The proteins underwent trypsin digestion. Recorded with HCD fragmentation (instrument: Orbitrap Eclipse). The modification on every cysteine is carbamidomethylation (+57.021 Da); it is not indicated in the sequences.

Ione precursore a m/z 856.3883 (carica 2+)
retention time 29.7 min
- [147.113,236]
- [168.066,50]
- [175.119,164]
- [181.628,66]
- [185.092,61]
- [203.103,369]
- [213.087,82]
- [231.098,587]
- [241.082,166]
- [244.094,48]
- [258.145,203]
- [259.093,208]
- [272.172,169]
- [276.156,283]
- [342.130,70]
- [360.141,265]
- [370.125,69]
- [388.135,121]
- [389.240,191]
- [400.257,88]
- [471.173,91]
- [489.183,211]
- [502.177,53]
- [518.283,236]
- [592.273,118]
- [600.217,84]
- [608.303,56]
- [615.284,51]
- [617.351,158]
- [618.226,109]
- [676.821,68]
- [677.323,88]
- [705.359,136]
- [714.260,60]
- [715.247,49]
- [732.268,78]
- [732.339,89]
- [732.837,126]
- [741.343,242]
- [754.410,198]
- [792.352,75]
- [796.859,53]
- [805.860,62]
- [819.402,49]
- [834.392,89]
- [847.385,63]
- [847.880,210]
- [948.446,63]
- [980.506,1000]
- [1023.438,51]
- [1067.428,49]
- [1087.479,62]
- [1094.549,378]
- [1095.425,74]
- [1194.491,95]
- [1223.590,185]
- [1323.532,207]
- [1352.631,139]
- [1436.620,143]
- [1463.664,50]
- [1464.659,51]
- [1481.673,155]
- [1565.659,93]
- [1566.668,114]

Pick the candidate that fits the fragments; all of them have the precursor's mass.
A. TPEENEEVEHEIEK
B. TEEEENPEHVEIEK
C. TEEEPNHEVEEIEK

Which one? B, TEEEENPEHVEIEK. The b and y ions that match come to 9 for A, 24 for B and 17 for C.

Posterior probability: 0.99
Peak assignments: y1 147.113, a2 203.103, b2-H2O 213.087, b2 231.098, int. EE-H2O 241.082, int. EN 244.094, y2-H2O 258.145, int. EE 259.093, y2 276.156, b3-H2O 342.130, b3 360.141, int. EEE-H2O 370.125, int. EEE 388.135, y3 389.240, b4-H2O 471.173, b4 489.183, int. EEEN 502.177, y4 518.283, int. PEHVE 592.273, b5-H2O 600.217, y5 617.351, b5 618.226, y11^2 676.821, y11^2 M+1 677.323, int. PEHVEI 705.359, b6-H2O 714.260, b6-NH3 715.247, b6 732.268, y12-H2O^2 732.339, y12-H2O^2 M+1 732.837, y12^2 741.343, y6 754.410, y13-H2O^2 796.859, y13^2 805.860, prec-H2O^2 847.385, prec-NH3^2 847.880, y8 980.506, a9 1067.428, y9 1094.549, b9 1095.425, b10 1194.491, y10 1223.590, b11 1323.532, y11 1352.631, b12 1436.620, y12-H2O 1463.664, y12-NH3 1464.659, y12 1481.673, b13 1565.659, b13 M+1 1566.668